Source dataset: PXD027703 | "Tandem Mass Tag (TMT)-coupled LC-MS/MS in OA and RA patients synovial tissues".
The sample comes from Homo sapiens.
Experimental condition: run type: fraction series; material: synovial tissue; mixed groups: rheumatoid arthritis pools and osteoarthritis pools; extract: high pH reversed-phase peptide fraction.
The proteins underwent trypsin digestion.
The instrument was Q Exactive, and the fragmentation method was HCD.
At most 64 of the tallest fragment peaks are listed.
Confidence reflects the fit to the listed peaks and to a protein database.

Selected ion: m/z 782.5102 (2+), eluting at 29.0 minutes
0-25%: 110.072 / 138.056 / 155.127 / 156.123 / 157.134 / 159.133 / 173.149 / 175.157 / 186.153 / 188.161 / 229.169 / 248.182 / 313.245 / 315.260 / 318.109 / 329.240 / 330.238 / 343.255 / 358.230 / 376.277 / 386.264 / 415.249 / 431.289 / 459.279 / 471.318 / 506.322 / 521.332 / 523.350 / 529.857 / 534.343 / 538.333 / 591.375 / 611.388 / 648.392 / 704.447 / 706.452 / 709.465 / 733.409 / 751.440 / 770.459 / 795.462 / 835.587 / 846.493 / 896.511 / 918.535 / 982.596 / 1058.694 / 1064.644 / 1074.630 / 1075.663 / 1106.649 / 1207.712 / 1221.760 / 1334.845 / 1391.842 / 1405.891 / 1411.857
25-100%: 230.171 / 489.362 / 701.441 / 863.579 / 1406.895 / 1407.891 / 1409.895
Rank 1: [TMT6plex]-IK[TMT6plex]YPDLK[TMT6plex]
Chance of being right: 45%
Lower-ranked matches: none close
Measured neutral mass: 1563.006 Da
Assigned peaks:
  230.171 tag ion
  315.260 a1
  343.255 b1
  376.277 y1
  489.362 y2
  538.333 b5^2
  611.388 y6^2
  701.441 y4
  733.409 int K[TMT6plex]YPD
  835.587 a3
  846.493 y5-H2O
  863.579 b3
  1075.663 b5
  1221.760 y6